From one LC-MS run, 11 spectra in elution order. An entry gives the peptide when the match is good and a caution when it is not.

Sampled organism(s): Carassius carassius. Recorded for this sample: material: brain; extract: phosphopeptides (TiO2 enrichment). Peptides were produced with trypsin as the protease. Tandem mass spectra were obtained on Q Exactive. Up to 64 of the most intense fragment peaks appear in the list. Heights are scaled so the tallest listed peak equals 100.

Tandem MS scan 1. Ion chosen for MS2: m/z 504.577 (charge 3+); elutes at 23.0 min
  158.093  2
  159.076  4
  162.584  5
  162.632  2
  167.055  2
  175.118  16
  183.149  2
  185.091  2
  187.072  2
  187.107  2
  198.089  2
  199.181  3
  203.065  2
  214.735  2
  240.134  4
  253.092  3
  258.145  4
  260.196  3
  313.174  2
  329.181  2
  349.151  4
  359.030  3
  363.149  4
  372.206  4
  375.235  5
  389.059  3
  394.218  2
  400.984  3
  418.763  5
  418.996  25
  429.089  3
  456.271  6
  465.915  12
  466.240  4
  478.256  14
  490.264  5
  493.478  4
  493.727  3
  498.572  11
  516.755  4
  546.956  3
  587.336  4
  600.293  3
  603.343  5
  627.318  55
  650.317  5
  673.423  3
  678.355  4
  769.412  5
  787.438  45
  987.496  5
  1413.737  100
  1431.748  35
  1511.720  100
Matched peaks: 175.118 y1 | 375.235 y3 | 490.264 y4 | 603.343 y5 | 394.218 y7^2 | 363.149 b6^2 | 158.093 y1-NH3 | 769.412 y7-H2O | 627.318 b6-H3PO4 | 498.572 parent-H2O^3 | 1511.720 parent
Proposed peptides:
1) MGGRRS(ph)PSIDSIR, 90%
Molecular formula: C57H103N22O22PS
Bonds covered: 5 of 12
Precursor neutral mass: 1510.709 Da

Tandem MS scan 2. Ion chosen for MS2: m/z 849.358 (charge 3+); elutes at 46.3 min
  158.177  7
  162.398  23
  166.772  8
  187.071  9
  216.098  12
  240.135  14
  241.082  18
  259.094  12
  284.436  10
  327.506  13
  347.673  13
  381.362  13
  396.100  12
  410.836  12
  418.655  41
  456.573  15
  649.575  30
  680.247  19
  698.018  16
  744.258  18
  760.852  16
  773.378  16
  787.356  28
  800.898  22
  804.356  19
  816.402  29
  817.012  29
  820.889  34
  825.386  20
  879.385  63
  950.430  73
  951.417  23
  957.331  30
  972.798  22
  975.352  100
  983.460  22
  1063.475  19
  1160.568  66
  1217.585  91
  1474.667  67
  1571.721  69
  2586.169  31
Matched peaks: 879.385 y7 | 950.430 y8 | 1160.568 y10 | 1217.585 y11 | 1474.667 y13 | 1571.721 y14 | 975.352 b9 | 957.331 b9-H2O | 187.071 EG internal | 241.082 EE-H2O internal | 259.094 EE internal
Proposed peptides:
1) DGDKEEDEGPPC(cam)GPIAC(cam)NETVEK, 90%
Molecular formula: C102H160N28O44S2
Bonds covered: 6 of 22
Protein: Proteasome activator complex subunit 1 (psme1, A0A6P6J8X0)
Precursor neutral mass: 2545.052 Da

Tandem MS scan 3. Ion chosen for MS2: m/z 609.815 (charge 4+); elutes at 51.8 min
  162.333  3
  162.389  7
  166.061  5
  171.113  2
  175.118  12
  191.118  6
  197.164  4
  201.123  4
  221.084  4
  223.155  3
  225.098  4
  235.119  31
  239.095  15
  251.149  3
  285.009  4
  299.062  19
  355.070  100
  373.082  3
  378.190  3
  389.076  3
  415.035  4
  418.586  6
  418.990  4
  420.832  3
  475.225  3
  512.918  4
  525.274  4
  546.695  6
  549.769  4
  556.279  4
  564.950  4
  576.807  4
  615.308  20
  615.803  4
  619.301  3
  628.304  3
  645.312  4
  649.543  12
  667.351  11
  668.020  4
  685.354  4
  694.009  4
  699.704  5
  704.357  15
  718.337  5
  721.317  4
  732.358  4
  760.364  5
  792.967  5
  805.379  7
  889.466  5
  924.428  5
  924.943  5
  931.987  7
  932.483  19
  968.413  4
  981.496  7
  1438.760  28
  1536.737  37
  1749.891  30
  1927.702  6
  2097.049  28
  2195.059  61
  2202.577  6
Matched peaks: 175.118 y1 | 704.357 y6 | 1536.737 y13 | 512.918 y13^3 | 924.428 y16^2 | 2195.059 y19 | 732.358 y19^3 | 1438.760 y13-H3PO4 | 760.364 y13-NH3^2 | 1749.891 y16-H3PO4 | 931.987 y17-H3PO4^2
Proposed peptides:
1) KLPHISSHPALRS(ph)LDTEEAVR, 65%
2) KLPHISS(ph)HPALRSLDTEEAVR, 15%
3) KLPHIS(ph)SHPALRSLDTEEAVR, 10%
These differ only in where the modification sits.
Precursor neutral mass: 2435.231 Da

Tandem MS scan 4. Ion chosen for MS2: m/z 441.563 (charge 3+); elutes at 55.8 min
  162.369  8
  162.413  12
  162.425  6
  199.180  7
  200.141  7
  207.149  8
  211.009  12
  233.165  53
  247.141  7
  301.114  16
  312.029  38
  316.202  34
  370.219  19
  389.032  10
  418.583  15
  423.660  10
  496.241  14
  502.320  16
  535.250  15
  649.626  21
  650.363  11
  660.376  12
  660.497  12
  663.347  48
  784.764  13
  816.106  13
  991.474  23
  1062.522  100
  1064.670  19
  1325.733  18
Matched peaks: 535.250 y4 | 663.347 y5 | 991.474 y8 | 496.241 y8^2 | 1062.522 y9 | 233.165 a2 | 301.114 ADN internal
Proposed peptides:
1) FIADNVKDWSK, 90%
Molecular formula: C61H91N15O18
Bonds covered: 4 of 10
Precursor neutral mass: 1321.667 Da

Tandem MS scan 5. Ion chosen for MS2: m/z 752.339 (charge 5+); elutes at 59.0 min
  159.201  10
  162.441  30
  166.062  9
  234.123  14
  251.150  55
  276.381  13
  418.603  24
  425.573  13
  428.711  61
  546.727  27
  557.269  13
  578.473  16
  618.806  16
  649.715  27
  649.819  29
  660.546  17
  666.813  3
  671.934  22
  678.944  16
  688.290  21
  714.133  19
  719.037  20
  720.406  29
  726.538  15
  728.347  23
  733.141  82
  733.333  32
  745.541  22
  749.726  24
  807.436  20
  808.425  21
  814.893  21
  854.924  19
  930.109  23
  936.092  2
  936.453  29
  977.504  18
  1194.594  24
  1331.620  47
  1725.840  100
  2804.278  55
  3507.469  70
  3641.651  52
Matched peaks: 720.406 y6 | 807.436 y7 | 1331.620 y11 | 814.893 y14^2 | 1725.840 y15 | 2804.278 y25 | 3507.469 y30 | 251.150 b2 | 854.924 y15-NH3^2 | 728.347 b6-H3PO4 | 428.711 b7-H3PO4^2
Proposed peptides:
1) LHHRDS(ph)QPNGDEDHSNLPTPVHEEESPFTLSR, 85%
Molecular formula: C155H234N49O59P
Bonds covered: 7 of 31
Protein: APC membrane recruitment protein 2-like (LOC113110063, A0A6P6Q8G9)
Precursor neutral mass: 3756.659 Da

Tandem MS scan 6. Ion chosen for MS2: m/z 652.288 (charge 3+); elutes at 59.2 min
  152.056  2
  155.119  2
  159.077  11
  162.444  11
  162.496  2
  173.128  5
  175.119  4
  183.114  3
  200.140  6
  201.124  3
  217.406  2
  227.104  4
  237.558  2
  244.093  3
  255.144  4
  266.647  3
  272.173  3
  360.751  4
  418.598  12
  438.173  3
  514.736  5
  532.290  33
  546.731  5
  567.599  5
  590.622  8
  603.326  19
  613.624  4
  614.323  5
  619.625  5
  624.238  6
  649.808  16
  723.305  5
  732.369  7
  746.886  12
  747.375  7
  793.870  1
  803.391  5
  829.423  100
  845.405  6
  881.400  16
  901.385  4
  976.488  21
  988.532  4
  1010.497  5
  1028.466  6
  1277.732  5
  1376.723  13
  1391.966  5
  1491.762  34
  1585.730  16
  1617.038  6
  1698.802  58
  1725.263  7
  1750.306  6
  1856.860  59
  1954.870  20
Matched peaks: 175.119 y1 | 272.173 y2 | 532.290 y4 | 266.647 y4^2 | 603.326 y5 | 732.369 y6 | 829.423 y7 | 976.488 y8 | 159.077 b2 | 255.144 y2-NH3 | 1698.802 y14-H3PO4 | 881.400 b8-H3PO4 | 1028.466 b9-H3PO4 | 514.736 b9-H3PO4^2 | 619.625 parent-H3PO4^3 | 227.104 PE internal
Proposed peptides:
1) SALS(ph)C(cam)DHKFPEAPYPR, 95%
Molecular formula: C83H124N23O28PS
Bonds covered: 8 of 15
Protein: Uncharacterized protein LOC113045794 isoform X1 (LOC113045794, A0A6P6JRK3)
Precursor neutral mass: 1953.842 Da

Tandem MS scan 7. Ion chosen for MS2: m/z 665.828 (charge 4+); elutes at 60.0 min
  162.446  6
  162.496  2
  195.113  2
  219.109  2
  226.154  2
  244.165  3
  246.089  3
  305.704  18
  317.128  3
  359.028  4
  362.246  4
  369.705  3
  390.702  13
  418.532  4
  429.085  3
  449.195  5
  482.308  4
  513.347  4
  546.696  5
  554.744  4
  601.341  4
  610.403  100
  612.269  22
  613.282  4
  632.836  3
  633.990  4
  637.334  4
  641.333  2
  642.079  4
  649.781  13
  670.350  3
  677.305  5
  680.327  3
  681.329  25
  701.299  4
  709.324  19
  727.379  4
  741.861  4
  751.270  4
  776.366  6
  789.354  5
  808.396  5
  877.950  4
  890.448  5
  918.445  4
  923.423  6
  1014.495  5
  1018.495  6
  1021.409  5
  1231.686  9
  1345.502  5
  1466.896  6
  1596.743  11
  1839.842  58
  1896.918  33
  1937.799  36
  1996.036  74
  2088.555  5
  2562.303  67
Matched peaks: 244.165 y2 | 513.347 y4 | 610.403 y5 | 305.704 y5^2 | 362.246 y6^2 | 877.950 y15^2 | 1021.409 b9 | 1937.799 b17 | 226.154 y2-H2O | 612.269 b6-H3PO4 | 709.324 b7-H3PO4 | 808.396 b8-H3PO4 | 923.423 b9-H3PO4 | 1596.743 b15-H3PO4 | 1839.842 b17-H3PO4 | 641.333 parent-H3PO4^4
Proposed peptides:
1) REEAGS(ph)PVDSKTELDQDLPLRPK, 90%
Molecular formula: C109H183N32O43P
Bonds covered: 6 of 22
Protein: Band 4.1-like protein 1 isoform X1 (LOC113098306, A0A6P6PF78)
Precursor neutral mass: 2659.283 Da

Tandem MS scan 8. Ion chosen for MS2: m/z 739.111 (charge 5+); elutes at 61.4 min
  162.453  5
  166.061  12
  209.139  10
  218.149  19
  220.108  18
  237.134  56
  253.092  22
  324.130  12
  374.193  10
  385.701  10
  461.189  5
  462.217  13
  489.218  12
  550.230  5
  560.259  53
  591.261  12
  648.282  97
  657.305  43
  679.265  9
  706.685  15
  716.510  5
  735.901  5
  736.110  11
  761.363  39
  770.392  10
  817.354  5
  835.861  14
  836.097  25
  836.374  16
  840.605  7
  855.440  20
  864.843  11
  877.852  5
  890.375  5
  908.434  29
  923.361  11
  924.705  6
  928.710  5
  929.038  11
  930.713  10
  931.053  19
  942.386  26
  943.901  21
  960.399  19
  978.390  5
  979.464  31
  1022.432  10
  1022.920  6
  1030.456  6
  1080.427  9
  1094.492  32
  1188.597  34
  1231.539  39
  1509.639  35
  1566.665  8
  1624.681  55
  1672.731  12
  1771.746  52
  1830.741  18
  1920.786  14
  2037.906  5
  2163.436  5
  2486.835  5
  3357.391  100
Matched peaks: 218.149 y2 | 462.217 y4 | 591.261 y5 | 648.282 y6 | 761.363 y7 | 908.434 y8 | 979.464 y9 | 1094.492 y10 | 1231.539 y11 | 1509.639 y13 | 1624.681 y14 | 1771.746 y15 | 1022.432 y18^2 | 1566.665 y27^2 | 237.134 b2 | 374.193 b3 | 489.218 b4 | 560.259 b5 | 657.305 b6 | 770.392 b7 | 385.701 b7^2 | 550.230 b14^3 | 1920.786 b17 | 928.710 b24^3 | 877.852 y15-NH3^2 | 3357.391 y30-H3PO4 | 209.139 a2 | 253.092 HD internal | 324.130 HDA internal | 461.189 HHDA internal | 929.038 b24^3 isotope
Proposed peptides:
1) VHHDAPLS(ph)SKEHDDGTNFDYDHDAFLGEDEAK, 55%
2) VHHDAPLSS(ph)KEHDDGTNFDYDHDAFLGEDEAK, 45%
These differ only in where the modification sits.
Protein: Calumenin-A-like (LOC113060455, A0A6P6LKT7)
Precursor neutral mass: 3690.519 Da

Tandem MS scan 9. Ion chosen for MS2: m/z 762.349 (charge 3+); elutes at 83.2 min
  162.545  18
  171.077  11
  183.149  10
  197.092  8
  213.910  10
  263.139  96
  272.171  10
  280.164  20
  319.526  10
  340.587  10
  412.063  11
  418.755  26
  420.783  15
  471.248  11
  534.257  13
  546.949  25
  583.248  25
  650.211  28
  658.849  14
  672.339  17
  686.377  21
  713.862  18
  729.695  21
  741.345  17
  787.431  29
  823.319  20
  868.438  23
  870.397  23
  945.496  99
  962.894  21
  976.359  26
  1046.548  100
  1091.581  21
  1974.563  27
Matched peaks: 686.377 y6 | 787.431 y7 | 945.496 y9 | 1046.548 y10 | 868.438 y16^2 | 729.695 parent-H3PO4^3
Proposed peptides:
1) DGS(ph)PLM(ox)VTENVTSATTTHVTK, 90%
Molecular formula: C91H154N25O39PS
Bonds covered: 5 of 20
Precursor neutral mass: 2284.025 Da

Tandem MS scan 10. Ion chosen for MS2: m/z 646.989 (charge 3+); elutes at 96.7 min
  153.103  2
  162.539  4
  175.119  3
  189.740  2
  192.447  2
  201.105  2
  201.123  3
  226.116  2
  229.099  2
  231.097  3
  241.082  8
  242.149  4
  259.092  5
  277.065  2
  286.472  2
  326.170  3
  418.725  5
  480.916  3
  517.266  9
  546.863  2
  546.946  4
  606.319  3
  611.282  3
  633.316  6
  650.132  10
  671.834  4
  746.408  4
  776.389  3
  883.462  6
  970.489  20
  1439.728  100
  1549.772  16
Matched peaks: 175.119 y1 | 633.316 y5 | 746.408 y6 | 883.462 y7 | 1439.728 y12 | 259.092 b2 | 1549.772 y13-H2O | 241.082 b2-H2O | 231.097 a2 | 226.116 QP internal | 242.149 IQ internal
Proposed peptides:
1) EEIQPM(ox)LQAHLDELTR, 90%
Molecular formula: C82H135N23O29S
Bonds covered: 6 of 15
Precursor neutral mass: 1937.945 Da

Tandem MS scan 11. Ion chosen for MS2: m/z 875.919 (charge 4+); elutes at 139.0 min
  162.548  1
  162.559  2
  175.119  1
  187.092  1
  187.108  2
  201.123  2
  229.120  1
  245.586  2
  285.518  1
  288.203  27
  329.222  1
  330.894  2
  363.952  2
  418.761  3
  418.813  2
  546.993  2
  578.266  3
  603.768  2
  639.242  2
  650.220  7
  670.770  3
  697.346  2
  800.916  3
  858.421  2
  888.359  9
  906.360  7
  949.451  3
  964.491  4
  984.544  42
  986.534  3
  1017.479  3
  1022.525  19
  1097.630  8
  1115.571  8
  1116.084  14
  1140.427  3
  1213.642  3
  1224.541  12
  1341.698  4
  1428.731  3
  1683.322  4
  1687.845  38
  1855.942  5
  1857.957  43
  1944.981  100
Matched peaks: 175.119 y1 | 288.203 y2 | 984.544 y8 | 1097.630 y9 | 1341.698 y11 | 1428.731 y12 | 800.916 y14^2 | 1687.845 y15 | 1857.957 y17 | 1944.981 y18 | 1022.525 y19^2 | 1115.571 y21^2 | 229.120 b2 | 639.242 b5 | 964.491 y18-NH3^2 | 906.360 b8-H3PO4 | 670.770 b12-H2O^2 | 858.421 b17-H3PO4^2 | 201.123 a2 | 187.108 SV internal | 697.346 PNKIED internal
Proposed peptides:
1) EVS(ph)SRPST(ph)PGLSVVSGISATSEDIPNKIEDLR, 25%
2) EVSS(ph)RPST(ph)PGLSVVSGISATSEDIPNKIEDLR, 20%
3) EVS(ph)SRPS(ph)TPGLSVVSGISATSEDIPNKIEDLR, 15%
4) EVSS(ph)RPS(ph)TPGLSVVSGISATSEDIPNKIEDLR, 10%
These differ only in where the modification sits.
Precursor neutral mass: 3499.647 Da